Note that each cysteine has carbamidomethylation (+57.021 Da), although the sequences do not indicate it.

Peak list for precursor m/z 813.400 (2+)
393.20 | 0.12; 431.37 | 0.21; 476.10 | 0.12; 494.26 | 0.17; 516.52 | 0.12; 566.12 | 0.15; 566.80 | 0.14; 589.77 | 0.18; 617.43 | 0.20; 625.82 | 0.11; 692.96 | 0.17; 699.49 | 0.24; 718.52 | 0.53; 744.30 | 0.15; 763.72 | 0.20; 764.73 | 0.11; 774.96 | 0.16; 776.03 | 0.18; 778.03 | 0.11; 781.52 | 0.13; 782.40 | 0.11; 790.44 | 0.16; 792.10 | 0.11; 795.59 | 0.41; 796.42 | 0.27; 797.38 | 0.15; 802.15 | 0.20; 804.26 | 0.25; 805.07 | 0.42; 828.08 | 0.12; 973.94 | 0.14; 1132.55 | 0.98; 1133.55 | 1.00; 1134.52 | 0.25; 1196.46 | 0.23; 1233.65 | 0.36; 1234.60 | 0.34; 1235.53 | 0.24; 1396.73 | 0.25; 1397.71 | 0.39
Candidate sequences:
* TQYTPYQAEIAQGR (85%)
* none of these (15%)
Chemical formula: C71H108N20O24
Calculated monoisotopic mass: 1624.7845 Da
Intensity explained: 32%
Cleavages seen: 5 of 13
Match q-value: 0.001
Protein: Glycine cleavage system P protein (KP509_33G048300, A0A8T2QQG9)
Residues: 170-183
Peptide ends: one end was not made by the enzyme
Order taken from the database: T1-Q2, P5-Q7, A8-I10, A11-R14
Ion assignments:
mz,ion
431.37,y4
744.30,y7
1132.55,y10
566.80,y10^2
1233.65,y11
617.43,y11^2
1396.73,y12
393.20,b3
494.26,b4
804.26,precursor-H2O^2
1234.60,y11 13C

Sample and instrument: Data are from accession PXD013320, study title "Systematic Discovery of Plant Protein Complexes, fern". Sample species: Ceratopteris richardii. Frozen fronds powdered, extracted in Tris/NaCl/NP40 buffer, fractionated by SEC (BioSep SEC-s4000), SP3 bead digestion with trypsin, C18 desalting, Orbitrap Fusion data-dependent CID, 75 min gradient. Sample details: run type: fraction series; material: frond extract; extract: native extract, size exclusion chromatography. Digestion protease: trypsin. Which instrument? Orbitrap Fusion. The fragment scans are low resolution (about ±0.5 m/z).